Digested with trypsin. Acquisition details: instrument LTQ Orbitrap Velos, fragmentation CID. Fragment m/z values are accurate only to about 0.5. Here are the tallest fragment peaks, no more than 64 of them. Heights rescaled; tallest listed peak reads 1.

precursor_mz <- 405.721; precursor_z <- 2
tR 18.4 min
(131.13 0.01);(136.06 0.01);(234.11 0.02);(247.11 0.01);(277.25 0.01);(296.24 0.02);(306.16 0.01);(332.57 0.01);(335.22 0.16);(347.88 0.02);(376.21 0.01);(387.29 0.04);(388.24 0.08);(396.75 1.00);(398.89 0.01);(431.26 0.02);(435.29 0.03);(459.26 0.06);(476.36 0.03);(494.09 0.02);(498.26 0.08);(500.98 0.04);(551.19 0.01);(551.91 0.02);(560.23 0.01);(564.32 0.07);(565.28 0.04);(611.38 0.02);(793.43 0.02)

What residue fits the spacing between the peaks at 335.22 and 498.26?
The two peaks differ by 163.04; this matches tyrosine (Y), residue mass 163.06.

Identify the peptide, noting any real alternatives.
QALYTSK [99%]

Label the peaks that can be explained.
Imm-Y = 136.06; y3 = 335.22; precursor-H2O^2+ = 396.75; b4-NH3 = 459.26; b4 = 476.36; y4 = 498.26; y5 = 611.38

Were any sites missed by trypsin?
No site was missed.